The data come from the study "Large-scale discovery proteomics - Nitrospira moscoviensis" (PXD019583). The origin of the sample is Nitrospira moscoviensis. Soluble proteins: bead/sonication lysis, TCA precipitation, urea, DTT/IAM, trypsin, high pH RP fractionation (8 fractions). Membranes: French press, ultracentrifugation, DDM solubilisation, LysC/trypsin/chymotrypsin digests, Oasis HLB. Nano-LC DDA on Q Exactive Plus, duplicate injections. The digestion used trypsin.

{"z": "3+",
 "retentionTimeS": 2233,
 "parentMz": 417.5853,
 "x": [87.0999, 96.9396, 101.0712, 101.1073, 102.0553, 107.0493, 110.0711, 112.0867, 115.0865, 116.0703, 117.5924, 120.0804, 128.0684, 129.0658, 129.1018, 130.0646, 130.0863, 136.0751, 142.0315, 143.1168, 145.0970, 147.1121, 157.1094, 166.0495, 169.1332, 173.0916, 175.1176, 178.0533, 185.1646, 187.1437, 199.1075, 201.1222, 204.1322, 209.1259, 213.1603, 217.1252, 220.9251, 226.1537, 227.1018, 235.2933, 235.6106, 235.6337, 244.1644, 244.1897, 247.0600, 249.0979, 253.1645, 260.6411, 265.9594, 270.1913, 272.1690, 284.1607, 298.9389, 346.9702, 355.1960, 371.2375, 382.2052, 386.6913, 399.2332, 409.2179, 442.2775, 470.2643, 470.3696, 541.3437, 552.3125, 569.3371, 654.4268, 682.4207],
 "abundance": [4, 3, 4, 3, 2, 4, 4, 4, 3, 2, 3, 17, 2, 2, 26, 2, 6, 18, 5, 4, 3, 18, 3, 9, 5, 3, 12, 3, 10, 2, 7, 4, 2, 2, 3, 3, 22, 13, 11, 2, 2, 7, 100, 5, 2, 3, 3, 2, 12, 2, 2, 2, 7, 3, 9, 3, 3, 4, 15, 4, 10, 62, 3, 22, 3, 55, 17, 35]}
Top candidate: RLEAVIVPEPK
Reliability: 99%
Other candidates: none
Elemental formula: C57H99N15O16; Theoretical neutral mass: 1249.7394 Da; Intensity explained: 58%; Bond coverage: 7 of 10; Protein: Uncharacterized protein (NITMOv2_1458, A0A0K2GAB3); Observed mass: 1249.734 Da
Annotated peaks:
* 101.1073 = immonium K
* 102.0553 = immonium E
* 112.0867 = immonium R-NH3
* 129.1018 = y1-H2O
* 130.0863 = y1-NH3
* 147.1121 = y1
* 185.1646 = int. VI-CO
* 199.1075 = int. PE-CO
* 213.1603 = int. VI
* 226.1537 = y2-H2O
* 227.1018 = int. PE
* 235.6337 = y4++
* 244.1644 = y2
* 253.1645 = b2-NH3
* 270.1913 = b2
* 355.1960 = y3-H2O
* 371.2375 = a3
* 382.2052 = b3-NH3
* 399.2332 = b3
* 541.3437 = a5
* 552.3125 = b5-NH3
* 569.3371 = b5
* 654.4268 = a6
* 682.4207 = b6